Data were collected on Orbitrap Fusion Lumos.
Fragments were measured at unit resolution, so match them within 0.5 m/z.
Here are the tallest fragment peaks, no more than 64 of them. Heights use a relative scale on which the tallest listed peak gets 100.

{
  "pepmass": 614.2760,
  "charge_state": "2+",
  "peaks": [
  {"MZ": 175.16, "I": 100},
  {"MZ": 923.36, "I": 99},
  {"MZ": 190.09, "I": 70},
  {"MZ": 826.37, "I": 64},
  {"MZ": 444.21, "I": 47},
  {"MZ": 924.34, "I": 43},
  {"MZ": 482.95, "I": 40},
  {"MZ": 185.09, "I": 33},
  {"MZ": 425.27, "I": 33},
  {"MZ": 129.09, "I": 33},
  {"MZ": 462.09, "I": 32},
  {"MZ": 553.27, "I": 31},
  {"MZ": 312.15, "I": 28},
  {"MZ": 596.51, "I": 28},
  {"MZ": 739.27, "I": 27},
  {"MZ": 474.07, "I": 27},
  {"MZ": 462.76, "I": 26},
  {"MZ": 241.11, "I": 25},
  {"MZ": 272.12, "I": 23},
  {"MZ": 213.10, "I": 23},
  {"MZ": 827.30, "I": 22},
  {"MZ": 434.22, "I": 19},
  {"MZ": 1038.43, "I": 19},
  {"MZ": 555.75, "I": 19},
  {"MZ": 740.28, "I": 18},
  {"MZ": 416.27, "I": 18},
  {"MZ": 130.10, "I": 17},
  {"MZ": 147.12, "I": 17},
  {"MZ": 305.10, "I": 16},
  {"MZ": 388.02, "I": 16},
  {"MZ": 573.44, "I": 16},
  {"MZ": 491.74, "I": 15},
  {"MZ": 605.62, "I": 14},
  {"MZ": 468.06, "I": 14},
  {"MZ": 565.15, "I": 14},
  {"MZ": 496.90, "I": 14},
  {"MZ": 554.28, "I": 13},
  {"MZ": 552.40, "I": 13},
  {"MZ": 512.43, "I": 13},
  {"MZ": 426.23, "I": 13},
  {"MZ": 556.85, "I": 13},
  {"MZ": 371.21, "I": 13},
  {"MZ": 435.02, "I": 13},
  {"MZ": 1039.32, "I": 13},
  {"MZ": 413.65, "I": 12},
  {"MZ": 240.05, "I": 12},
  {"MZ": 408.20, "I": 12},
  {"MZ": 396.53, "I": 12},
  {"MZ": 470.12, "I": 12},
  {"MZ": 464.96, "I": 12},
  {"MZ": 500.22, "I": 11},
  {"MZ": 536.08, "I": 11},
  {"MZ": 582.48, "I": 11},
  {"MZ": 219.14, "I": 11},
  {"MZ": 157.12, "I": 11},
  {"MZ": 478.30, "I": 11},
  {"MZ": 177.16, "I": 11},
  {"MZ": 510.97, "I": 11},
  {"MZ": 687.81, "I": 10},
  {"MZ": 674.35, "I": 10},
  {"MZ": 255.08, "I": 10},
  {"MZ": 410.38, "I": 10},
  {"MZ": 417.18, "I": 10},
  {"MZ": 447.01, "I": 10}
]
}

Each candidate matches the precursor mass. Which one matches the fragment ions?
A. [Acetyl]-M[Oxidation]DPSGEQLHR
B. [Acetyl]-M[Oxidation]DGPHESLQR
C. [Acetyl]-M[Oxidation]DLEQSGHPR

It's A: [Acetyl]-M[Oxidation]DPSGEQLHR.

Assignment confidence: very high, 99%
Fragment ions: 175.16 -> y1; 312.15 -> y2; 425.27 -> y3; 553.27 -> y4; 739.27 -> y6; 826.37 -> y7; 413.65 -> y7 2+; 923.36 -> y8; 462.09 -> y8 2+; 1038.43 -> y9; 190.09 -> b1; 305.10 -> b2; 157.12 -> y1-H2O; 408.20 -> y3-NH3; 426.23 -> y3 isotope; 554.28 -> y4 isotope; 827.30 -> y7 isotope; 924.34 -> y8 isotope; 1039.32 -> y9 isotope